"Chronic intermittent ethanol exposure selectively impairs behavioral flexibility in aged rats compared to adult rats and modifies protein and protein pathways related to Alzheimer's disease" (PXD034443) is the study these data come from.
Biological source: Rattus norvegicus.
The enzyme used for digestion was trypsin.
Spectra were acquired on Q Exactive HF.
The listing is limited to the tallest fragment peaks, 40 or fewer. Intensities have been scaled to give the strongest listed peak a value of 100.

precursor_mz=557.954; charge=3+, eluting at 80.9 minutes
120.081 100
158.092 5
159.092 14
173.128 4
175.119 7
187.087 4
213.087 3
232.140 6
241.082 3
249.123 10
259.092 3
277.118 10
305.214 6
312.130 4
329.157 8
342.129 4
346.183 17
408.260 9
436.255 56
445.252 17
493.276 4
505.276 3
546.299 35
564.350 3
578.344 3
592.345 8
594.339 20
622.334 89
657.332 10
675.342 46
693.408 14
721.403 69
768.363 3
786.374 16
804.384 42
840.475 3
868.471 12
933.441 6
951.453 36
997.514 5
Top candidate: [+304.2071]-MWVFEETVNGR
Conf.: 99%
Alternative assignments: none close
Modifications: a TMTpro tag on the N-terminus; Calculated mass: 1670.8411 Da; Bonds covered: 10 of 10; Residues the ladder does not order: none
Labelled peaks: 120.08 is imm(F), 158.09 is y1-NH3, 159.09 is imm(W), 175.12 is y1, 232.14 is y2, 241.08 is int. EE-H2O, 249.12 is int. FE-CO, 259.09 is int. EE, 277.12 is int. FE, 305.21 is intact tag, 329.16 is y3-NH3, 346.18 is y3, 408.26 is a1, 436.26 is b1, 445.25 is y4, 546.30 is y5, 594.34 is a2, 622.33 is b2, 657.33 is y6-H2O, 675.34 is y6, 693.41 is a3, 721.40 is b3, 786.37 is y7-H2O, 804.38 is y7, 840.48 is a4, 868.47 is b4, 933.44 is y8-H2O, 951.45 is y8, 997.51 is b5